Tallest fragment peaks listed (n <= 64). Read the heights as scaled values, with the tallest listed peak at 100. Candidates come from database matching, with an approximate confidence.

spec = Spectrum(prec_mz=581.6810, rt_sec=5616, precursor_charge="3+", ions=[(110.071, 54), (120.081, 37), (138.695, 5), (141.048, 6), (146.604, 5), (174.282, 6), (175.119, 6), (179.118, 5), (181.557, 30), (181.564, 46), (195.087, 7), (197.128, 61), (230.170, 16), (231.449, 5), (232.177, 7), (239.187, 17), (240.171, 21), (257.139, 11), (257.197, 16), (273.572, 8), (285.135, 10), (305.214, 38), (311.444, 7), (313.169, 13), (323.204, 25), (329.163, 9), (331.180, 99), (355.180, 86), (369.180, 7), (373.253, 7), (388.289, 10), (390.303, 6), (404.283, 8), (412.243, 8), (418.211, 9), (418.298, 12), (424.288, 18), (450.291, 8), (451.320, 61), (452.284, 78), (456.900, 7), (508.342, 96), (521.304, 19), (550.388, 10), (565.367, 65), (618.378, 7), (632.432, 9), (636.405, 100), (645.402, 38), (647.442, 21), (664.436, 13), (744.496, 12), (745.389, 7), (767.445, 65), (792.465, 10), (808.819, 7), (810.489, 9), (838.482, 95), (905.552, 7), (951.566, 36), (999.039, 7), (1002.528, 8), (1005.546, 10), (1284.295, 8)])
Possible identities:
1. [TMTpro]-FIAMALFHGK[TMTpro]: confident
Modified residues: a TMTpro tag on the N-terminus and a TMTpro tag on K10
Formula: C71[13C]14H133N15[15N]4O17S
Explained intensity: 55%
Bonds covered: 9 of 9
Measured neutral mass: 1742.021 Da
Annotation: b3 = 636.405 | y2 = 508.342 | b5 = 838.482 | b1 = 452.284 | b2 = 565.367 | b4 = 767.445 | y1 = 451.320 | imm H = 110.071 | intact tag = 305.214 | y3 = 645.402 | imm F = 120.081 | b6 = 951.566 | y3²⁺ = 323.204 | a1 = 424.288 | FH-CO internal = 257.139 | y4 = 792.465 | FH internal = 285.135 | a5 = 810.489 | HG internal = 195.087 | y5 = 905.552

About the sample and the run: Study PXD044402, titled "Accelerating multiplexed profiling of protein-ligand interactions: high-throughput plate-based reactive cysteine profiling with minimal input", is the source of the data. The sample comes from Homo sapiens. The study develops a plate-based, low-input, 18-plex TMT reactive cysteine profiling platform and uses it to screen electrophile libraries and covalent drugs for cysteine engagement in native human cell proteomes. Compound-treated lysates are labelled with a desthiobiotin iodoacetamide probe, multiplexed with TMT, enriched on streptavidin and analysed by LC-MS/MS. Experimental condition: strain: HEK293T; material: cell lysate; extract: DBIA-labelled cysteine peptides, streptavidin enrichment. The proteins were cleaved with trypsin. Setup: Orbitrap Eclipse, HCD.